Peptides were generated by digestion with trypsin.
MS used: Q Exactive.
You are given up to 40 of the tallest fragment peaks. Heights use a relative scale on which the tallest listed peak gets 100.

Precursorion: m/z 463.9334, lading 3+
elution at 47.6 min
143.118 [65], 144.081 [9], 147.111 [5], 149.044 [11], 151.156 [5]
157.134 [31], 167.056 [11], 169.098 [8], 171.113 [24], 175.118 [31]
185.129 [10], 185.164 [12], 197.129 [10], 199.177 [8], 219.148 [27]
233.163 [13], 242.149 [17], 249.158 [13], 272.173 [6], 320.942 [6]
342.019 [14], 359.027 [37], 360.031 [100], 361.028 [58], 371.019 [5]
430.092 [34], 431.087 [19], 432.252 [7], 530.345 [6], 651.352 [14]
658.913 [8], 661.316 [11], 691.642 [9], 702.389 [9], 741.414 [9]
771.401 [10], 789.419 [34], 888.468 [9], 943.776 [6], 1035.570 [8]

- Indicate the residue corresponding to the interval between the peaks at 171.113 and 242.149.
  The gap amounts to 71.036; the matching residue is alanine (A) at residue mass 71.037.

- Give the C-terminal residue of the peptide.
  K, that is, lysine.

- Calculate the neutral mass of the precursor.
  1388.778 Da, calculated as (m/z − 1.00728) × 3.

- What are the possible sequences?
    GLALFVSGDNLRK, 99%

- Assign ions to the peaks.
  147.111 -> y1 +K, 530.345 -> y4 +NLR, 702.389 -> y6 +GD, 789.419 -> y7 +S, 1035.570 -> y9 +FV, 171.113 -> b2 +GL, 242.149 -> b3 +A, 771.401 -> y7-H2O, 143.118 -> a2

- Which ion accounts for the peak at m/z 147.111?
  The peak at m/z 147.111 is assigned to y1, which represents the last residue (K), charge 1+.

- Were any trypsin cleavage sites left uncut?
  The number of missed sites is 1: after R12.